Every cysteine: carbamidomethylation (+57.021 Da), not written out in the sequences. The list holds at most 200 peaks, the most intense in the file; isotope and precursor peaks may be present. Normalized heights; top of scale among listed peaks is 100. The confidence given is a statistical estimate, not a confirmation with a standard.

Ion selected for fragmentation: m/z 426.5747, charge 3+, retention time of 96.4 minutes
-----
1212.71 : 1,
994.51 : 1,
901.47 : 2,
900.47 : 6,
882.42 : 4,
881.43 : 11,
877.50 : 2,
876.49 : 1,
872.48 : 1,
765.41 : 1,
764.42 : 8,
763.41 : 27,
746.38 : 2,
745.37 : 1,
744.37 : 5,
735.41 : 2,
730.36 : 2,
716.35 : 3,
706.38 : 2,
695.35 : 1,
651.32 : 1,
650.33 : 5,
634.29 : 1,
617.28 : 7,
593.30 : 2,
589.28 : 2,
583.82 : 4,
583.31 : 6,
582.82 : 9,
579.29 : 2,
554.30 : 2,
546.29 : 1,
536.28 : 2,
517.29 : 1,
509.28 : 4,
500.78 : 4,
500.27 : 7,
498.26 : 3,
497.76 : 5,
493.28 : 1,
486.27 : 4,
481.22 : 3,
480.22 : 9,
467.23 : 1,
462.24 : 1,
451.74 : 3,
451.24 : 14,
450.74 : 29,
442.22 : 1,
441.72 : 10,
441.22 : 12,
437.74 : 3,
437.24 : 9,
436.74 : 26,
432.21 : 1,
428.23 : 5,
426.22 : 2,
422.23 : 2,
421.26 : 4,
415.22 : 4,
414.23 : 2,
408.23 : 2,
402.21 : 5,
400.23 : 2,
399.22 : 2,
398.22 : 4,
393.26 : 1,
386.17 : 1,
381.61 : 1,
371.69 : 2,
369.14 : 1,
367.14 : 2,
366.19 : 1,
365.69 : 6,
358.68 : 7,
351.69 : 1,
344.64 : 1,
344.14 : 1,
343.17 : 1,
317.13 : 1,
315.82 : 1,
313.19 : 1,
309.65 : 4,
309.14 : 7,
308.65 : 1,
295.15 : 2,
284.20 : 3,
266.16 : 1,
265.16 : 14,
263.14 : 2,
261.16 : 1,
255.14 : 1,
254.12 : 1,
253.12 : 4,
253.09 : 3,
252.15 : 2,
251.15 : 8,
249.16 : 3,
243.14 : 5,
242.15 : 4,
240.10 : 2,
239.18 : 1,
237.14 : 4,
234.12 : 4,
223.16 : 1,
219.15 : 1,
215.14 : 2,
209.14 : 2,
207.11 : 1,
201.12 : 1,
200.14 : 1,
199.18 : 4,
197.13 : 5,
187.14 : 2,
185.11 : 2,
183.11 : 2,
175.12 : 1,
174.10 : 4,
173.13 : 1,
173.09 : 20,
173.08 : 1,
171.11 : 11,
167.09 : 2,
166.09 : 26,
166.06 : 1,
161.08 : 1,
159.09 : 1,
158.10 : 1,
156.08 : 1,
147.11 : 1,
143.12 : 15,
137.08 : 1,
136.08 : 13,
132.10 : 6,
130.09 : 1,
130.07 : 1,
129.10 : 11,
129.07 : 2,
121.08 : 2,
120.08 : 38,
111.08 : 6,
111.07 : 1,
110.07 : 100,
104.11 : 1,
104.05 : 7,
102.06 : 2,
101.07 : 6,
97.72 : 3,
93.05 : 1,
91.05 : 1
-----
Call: LGLIHDNLHVF - 0.99
Mods: none
Molecular formula: C60H92N16O15
Precursor mass error: +7.4 ppm
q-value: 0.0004
From protein: C-factor (NEMVEDRAFT_v1g158927, A7RI22)
Residues: 52-62
Protein's organism: Nematostella vectensis
Measured neutral mass: 1276.702 Da
Assignments: 110.07 imm(H), 111.08 imm(H)+i, 120.08 imm(F), 121.08 imm(F)+i, 143.12 a2, 166.09 y1, 167.09 y1+i, 171.11 b2, 209.14 HV-28 internal, 223.16 IH-28 internal, 237.14 HV internal, 251.15 IH internal, 252.15 IH internal+i, 253.09 HD internal, 265.16 y2, 266.16 y2+i, 284.20 b3, 367.14 HDN internal, 402.21 y3, 421.26 GLIH internal, 432.21 y7-18(2+), 441.22 y7(2+), 441.72 y7(2+)+i, 442.22 y7(2+)+2i, 480.22 IHDN internal, 481.22 IHDN internal+i, 497.76 y8(2+), 498.26 y8(2+)+i, 554.30 y9(2+), 582.82 y10(2+), 583.31 y10(2+)+i, 583.82 y10(2+)+2i, 735.41 a7, 744.37 y6, 745.37 y6+i, 746.38 b7-17, 763.41 b7, 764.42 b7+i, 876.49 b8, 881.43 y7, 994.51 y8

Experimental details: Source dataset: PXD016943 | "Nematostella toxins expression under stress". Species sampled: Nematostella vectensis. Experimental condition: material: whole polyps (3 females pooled); strain: North Carolina population; treatment: control (20 °C, normal conditions). Peptides were produced with trypsin as the protease. Instrument: Q Exactive (fragmentation by HCD).